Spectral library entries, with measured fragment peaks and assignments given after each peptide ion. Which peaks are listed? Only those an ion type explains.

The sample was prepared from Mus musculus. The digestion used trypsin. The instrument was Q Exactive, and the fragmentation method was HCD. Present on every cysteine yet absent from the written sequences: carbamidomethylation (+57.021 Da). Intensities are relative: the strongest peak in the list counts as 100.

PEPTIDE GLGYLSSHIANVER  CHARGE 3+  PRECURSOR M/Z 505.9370
pic 136.076 intensité 37.5 [imm Y]
pic 143.118 intensité 100.0 [a2]
pic 171.113 intensité 21.9 [b2]
pic 175.120 intensité 19.6 [y1]
pic 193.098 intensité 30.7 [GY-CO internal]
pic 201.124 intensité 5.4 [LS internal]
pic 221.093 intensité 18.0 [GY internal]
pic 223.156 intensité 5.3 [HI-CO internal]
pic 225.099 intensité 7.0 [SH internal]
pic 228.135 intensité 9.2 [b3]
pic 251.150 intensité 4.4 [HI internal]
pic 312.131 intensité 7.9 [SSH internal]
pic 334.177 intensité 7.1 [LGY internal]
pic 419.733 intensité 10.0 [y7^2]
pic 425.217 intensité 6.8 [LSSH internal]
pic 463.247 intensité 4.3 [y8^2]
pic 517.275 intensité 11.0 [y4]
pic 563.306 intensité 8.0 [y10^2]
pic 588.312 intensité 53.4 [y5]
pic 673.350 intensité 10.2 [y12^2]
pic 701.396 intensité 44.5 [y6]
pic 838.454 intensité 17.5 [y7]
pic 925.488 intensité 15.1 [y8]
pic 1012.520 intensité 29.3 [y9]
pic 1125.608 intensité 5.4 [y10]
How sure: 99%